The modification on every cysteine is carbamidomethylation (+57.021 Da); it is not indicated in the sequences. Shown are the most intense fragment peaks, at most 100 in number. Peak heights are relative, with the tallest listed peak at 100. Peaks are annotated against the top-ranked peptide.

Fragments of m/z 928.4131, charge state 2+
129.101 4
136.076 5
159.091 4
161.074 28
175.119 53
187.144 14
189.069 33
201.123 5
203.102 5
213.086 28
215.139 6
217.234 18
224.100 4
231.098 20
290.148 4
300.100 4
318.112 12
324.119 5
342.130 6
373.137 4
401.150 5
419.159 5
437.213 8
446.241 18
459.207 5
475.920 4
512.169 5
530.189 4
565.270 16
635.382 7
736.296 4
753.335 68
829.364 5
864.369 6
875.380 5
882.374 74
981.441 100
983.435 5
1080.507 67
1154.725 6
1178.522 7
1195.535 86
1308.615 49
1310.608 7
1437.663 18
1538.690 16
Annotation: 175.119 -> y1+, 290.148 -> y2+, 437.213 -> y3+, 565.270 -> y4+, 753.335 -> y6+, 882.374 -> y7+, 981.441 -> y8+, 1080.507 -> y9+, 1195.535 -> y10+, 1308.615 -> y11+, 1437.663 -> y12+, 1538.690 -> y13+, 189.069 -> b2+, 318.112 -> b3+, 419.159 -> b4+, 875.380 -> b8+, 736.296 -> y6-NH3+, 864.369 -> y7-H2O+, 1178.522 -> y10-NH3+, 300.100 -> b3-H2O+, 401.150 -> b4-H2O+, 530.189 -> b5-H2O+, 161.074 -> a2+, 203.102 -> ET-CO internal, 213.086 -> ET-H2O internal, 231.098 -> ET internal, 459.207 -> TELD internal
Candidates, best first:
1. GMETELDVVEGMQFDR, 0.99
Calculated mass: 1854.8128 Da | Error: -0.6 ppm | Intensity explained: 85% | Bond coverage: 13 of 15 | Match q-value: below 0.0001 | Organism: Streptococcus mutans

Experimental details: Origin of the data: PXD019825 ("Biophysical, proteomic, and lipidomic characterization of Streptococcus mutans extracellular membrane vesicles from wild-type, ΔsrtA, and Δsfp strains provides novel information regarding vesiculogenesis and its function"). This sample is of Streptococcus mutans serotype C origin. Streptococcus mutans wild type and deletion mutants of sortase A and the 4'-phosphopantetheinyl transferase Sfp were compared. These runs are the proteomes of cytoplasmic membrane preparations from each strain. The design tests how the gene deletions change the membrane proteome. Recorded for this sample: material: cytoplasmic membrane; medium: Terleckyj defined medium; genotype: sfp deletion. Digestion was done with trypsin. Instrument: Q Exactive HF.